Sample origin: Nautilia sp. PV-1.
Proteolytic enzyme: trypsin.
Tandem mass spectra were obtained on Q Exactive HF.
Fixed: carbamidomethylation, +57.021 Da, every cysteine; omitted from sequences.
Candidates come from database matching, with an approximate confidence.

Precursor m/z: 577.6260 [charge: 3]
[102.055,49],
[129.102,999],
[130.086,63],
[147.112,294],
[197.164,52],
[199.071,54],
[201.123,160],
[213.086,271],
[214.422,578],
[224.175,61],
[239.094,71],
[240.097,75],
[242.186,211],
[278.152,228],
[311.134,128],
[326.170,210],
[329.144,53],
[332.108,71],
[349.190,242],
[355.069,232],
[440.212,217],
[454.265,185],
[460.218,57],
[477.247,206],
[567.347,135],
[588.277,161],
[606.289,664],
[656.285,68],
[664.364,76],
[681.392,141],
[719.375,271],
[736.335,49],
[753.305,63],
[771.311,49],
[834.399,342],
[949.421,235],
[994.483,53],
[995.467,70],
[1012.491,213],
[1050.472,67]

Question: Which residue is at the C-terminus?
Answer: Lysine, symbol K.

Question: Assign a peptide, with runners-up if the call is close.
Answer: KLPDLNTDDIEQAMK [very strong]

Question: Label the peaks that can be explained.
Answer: 129.102: y1-H2O+, 606.289: y5+, 834.399: y7+, 147.112: y1+, 213.086: PD internal, 719.375: y6+, 349.190: y3+, 949.421: y8+, 278.152: y2+, 440.212: PDLN internal, 1012.491: b9+, 242.186: b2+, 326.170: LPD internal, 477.247: y4+, 454.265: b4+, 588.277: y5-H2O+, 681.392: b6+, 567.347: b5+, 311.134: EQA-H2O internal, 664.364: b6-NH3+, 332.108: TDD internal, 995.467: b9-NH3+, 656.285: PDLNTD internal, 1050.472: y9+, 130.086: y1-NH3+, 224.175: b2-H2O+, 460.218: y4-NH3+, 994.483: b9-H2O+, 329.144: EQA internal, 736.335: y13-H2O++, 102.055: immonium E